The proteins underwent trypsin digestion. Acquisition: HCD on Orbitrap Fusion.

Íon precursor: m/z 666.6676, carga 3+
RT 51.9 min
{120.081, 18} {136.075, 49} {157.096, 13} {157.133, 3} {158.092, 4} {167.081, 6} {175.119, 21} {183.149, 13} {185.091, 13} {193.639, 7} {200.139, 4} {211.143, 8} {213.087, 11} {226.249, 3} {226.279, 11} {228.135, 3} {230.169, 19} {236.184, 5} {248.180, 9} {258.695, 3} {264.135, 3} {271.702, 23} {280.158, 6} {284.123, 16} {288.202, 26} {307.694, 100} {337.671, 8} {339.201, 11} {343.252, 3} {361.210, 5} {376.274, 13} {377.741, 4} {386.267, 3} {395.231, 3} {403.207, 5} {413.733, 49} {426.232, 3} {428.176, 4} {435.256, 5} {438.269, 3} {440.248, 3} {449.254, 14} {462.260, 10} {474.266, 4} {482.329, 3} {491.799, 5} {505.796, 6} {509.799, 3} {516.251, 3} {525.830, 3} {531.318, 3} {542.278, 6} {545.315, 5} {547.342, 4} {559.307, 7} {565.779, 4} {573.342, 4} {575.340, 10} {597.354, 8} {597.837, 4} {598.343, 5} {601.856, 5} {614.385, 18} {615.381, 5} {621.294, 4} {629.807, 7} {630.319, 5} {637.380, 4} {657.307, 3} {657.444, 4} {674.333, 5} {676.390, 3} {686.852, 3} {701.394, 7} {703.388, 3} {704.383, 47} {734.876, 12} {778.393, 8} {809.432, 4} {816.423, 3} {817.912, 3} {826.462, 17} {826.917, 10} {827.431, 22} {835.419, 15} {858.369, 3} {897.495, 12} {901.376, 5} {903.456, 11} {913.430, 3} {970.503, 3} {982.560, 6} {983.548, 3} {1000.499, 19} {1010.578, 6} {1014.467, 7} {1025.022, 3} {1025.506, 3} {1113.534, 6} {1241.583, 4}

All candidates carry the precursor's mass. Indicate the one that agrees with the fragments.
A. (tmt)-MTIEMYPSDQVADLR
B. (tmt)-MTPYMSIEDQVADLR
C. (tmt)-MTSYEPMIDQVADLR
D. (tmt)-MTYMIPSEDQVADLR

(tmt)-MTIEMYPSDQVADLR (A). The b and y ion matches total 13 for A, 9 for B, 8 for C and 8 for D.

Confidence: confident
Annotated peaks:
136.075 Y immonium
158.092 y1-NH3+
175.119 y1+
230.169 cleaved tag
288.202 y2+
361.210 b1+
428.176 internal PSDQ
462.260 b2+
474.266 y4+
547.342 a3+
573.342 y5+
575.340 b3+
676.390 a4+
701.394 y6+
704.383 b4+
816.423 y7+
835.419 b5+
903.456 y8+
1000.499 y9+